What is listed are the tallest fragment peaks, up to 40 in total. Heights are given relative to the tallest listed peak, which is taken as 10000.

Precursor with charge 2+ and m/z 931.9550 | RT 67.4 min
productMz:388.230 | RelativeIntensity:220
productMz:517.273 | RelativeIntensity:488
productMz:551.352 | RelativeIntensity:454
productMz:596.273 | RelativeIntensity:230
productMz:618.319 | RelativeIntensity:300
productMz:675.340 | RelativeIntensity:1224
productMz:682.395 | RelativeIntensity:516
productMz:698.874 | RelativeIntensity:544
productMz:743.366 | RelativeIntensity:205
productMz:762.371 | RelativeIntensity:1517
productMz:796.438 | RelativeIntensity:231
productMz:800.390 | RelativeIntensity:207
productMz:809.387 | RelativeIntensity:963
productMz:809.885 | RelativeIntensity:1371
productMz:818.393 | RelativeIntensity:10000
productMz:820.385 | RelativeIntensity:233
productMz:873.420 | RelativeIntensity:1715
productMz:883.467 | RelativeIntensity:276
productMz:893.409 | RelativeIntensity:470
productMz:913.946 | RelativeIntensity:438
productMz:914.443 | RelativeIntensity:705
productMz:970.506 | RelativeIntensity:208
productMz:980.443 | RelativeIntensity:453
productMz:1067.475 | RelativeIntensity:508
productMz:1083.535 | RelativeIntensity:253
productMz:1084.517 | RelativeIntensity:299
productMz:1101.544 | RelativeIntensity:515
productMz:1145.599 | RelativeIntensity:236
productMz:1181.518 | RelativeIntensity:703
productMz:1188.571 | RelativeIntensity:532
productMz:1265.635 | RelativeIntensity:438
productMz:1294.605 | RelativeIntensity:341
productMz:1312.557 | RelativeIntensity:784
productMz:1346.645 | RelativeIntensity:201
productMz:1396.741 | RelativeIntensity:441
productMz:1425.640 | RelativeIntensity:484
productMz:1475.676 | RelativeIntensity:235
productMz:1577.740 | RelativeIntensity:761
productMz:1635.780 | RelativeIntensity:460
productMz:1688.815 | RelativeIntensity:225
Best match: NIPIIMNSSMSGTENVR
Confidence: 0.99
Mods: none | Monoisotopic mass: 1861.9026 Da | Cleavages seen: 12 of 16
Fragment annotation:
y3: 388.230
y4: 517.273
y5: 618.319
y6: 675.340
y7: 762.371
y8: 893.409
y9: 980.443
y10: 1067.475
y11: 1181.518
y12: 1312.557
y13: 1425.640
y15: 1635.780
y15(2+): 818.393
b5: 551.352
b6: 682.395
b7: 796.438
b8: 883.467
b9: 970.506
b10: 1101.544
b11: 1188.571
b13: 1346.645
b14: 1475.676
y15-18(2+): 809.387
y15-17(2+): 809.885
b10-18: 1083.535
b10-17: 1084.517

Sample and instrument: Peptides were generated by digestion with trypsin. Setup: LTQ Orbitrap Velos, CID.